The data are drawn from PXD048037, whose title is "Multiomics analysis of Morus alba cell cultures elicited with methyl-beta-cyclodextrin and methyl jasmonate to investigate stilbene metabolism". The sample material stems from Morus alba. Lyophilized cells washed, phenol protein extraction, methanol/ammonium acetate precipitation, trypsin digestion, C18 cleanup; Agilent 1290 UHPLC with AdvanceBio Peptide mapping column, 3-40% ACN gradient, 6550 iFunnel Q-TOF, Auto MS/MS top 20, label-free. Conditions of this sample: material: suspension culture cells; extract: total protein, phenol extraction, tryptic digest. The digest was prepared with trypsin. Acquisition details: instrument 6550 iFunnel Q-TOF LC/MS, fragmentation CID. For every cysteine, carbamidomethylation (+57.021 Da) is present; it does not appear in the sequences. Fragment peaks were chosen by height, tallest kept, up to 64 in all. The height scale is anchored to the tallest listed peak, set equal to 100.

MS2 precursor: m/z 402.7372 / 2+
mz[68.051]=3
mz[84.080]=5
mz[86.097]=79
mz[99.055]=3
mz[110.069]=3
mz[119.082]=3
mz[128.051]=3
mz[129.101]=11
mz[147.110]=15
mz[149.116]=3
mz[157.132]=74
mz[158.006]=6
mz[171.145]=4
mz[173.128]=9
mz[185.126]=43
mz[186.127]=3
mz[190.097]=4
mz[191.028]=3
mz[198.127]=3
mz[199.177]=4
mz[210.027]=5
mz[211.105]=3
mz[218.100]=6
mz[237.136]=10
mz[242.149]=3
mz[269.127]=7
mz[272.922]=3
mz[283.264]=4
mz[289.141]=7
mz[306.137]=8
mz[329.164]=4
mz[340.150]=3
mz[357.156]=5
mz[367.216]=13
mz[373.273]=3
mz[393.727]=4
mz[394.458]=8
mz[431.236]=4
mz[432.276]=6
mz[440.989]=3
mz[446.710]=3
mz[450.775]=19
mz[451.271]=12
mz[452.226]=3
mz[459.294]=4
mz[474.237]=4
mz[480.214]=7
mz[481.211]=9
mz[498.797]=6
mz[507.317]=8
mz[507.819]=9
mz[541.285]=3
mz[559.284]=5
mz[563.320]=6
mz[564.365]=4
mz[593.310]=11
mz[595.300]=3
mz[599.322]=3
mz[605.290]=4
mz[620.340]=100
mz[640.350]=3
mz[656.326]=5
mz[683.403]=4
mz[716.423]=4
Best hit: ALGMSVVK (firm)
Modifications: none
Calculated mass: 803.4575 Da
Observed mass: 803.460 Da
Stretches of unproven order: S5-V6
Peak identities:
imm K-17 84.080
imm L/I 86.097
y1-18 129.101
y1 147.110
a2 157.132
b2 185.126
b3 242.149
y7^2 367.216
p-18^2 393.727
y4 432.276
b6-18 541.285
b6 559.284
y5 563.320
y6 620.340
b7-18 640.350